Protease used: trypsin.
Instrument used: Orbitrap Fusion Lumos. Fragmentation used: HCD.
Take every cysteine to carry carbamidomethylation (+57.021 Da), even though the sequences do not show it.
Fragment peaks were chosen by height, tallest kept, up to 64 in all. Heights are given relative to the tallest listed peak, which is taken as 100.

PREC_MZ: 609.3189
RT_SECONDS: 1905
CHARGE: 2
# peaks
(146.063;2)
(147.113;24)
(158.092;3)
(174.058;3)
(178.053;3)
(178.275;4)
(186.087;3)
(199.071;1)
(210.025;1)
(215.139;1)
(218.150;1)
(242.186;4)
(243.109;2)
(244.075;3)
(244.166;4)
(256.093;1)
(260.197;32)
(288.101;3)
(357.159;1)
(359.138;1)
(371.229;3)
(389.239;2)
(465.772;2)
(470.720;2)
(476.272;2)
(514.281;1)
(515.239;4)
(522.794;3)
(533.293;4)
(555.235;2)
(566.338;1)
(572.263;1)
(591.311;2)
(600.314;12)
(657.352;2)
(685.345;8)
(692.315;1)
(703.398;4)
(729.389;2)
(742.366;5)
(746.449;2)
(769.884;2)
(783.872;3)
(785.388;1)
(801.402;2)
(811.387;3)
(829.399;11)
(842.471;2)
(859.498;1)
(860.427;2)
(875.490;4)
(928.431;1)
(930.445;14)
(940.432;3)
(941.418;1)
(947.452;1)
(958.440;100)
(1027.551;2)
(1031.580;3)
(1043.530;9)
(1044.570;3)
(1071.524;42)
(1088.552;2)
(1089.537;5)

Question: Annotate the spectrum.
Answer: 147.11 is y1, 260.20 is y2, 389.24 is y3, 476.27 is y4, 533.29 is y5, 703.40 is y7, 859.50 is y8, 465.77 is y9²⁺, 1044.57 is y10, 522.79 is y10²⁺, 174.06 is b1, 288.10 is b2, 359.14 is b3, 515.24 is b4, 572.26 is b5, 685.35 is b6, 742.37 is b7, 829.40 is b8, 958.44 is b9, 1071.52 is b10, 242.19 is y2-H2O, 371.23 is y3-H2O, 842.47 is y8-NH3, 1027.55 is y10-NH3, 514.28 is y10-NH3²⁺, 555.24 is b5-NH3, 811.39 is b8-H2O, 940.43 is b9-H2O, 941.42 is b9-NH3, 470.72 is b9-H2O²⁺, 146.06 is a1, 657.35 is a6, 801.40 is a8, 930.45 is a9, 1043.53 is a10, 600.31 is precursor-H2O²⁺, 158.09 is internal NA-CO, 186.09 is internal NA

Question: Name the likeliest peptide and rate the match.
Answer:
1) (ac)-MNARGLGSELK (prob. 99%)